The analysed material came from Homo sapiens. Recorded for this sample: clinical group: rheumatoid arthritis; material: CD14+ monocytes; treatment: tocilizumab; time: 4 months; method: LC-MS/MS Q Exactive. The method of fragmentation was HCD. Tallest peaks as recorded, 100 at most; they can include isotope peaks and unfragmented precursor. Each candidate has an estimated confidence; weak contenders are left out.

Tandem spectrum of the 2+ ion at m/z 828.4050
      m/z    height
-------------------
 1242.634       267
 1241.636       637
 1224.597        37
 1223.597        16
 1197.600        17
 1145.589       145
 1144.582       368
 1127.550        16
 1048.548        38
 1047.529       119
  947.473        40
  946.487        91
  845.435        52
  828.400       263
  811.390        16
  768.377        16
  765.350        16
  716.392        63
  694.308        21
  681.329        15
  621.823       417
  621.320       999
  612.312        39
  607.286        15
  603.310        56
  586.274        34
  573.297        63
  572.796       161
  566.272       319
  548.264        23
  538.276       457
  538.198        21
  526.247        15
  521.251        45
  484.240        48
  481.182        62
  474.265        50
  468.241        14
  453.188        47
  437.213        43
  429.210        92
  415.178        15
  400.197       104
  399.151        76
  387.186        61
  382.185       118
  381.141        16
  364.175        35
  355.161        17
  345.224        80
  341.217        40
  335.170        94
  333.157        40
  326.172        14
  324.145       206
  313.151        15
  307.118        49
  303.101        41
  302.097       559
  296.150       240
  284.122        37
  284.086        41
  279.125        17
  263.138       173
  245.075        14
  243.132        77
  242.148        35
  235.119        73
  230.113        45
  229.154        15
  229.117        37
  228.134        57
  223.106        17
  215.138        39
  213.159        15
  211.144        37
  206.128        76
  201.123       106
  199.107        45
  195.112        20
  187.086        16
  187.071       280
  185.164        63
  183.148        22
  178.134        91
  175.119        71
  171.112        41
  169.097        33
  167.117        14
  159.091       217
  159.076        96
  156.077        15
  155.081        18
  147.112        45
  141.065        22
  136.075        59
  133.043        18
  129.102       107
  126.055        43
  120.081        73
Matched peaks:
- y1, 175.119
- y3, 345.224
- y4, 474.265
- y5, 603.310
- y6, 716.392
- y7, 845.435
- y8, 946.487
- y9, 1047.529
- y10, 1144.582
- y10²⁺, 572.796
- y11, 1241.636
- y11²⁺, 621.320
- b2, 302.097
- b3, 415.178
- y10-NH3, 1127.550
- y11-H2O²⁺, 612.312
- b2-H2O, 284.086
- a3, 387.186
- internal EG-CO, 159.076
- internal PP-CO, 167.117
- internal GL, 171.112
- internal LP-CO, 183.148
- internal EG, 187.071
- internal PP, 195.112
- internal PT, 199.107
- internal LP, 211.144
- internal EL-CO, 215.138
- internal EL, 243.132
- internal PPTTE, 526.247
- b2 isotope, 303.101
- y10²⁺ isotope, 573.297
- y11²⁺ isotope, 621.823
- y10 isotope, 1145.589
- y11 isotope, 1242.634
Best match: (+43.01)-EELPPTTELEEGLR [almost certain]
PTMs: carbamylation on the N-terminus
Theoretical neutral mass: 1654.8050 Da
Explained intensity: 54%
Cleavages seen: 11 of 13
Source protein: Ras GTPase-activating-like protein IQGAP2 (IQGAP2, Q13576)
Protein's organism: Homo sapiens
Measured neutral mass: 1654.795 Da
Residues the ladder does not order: E1-E2, G12-L13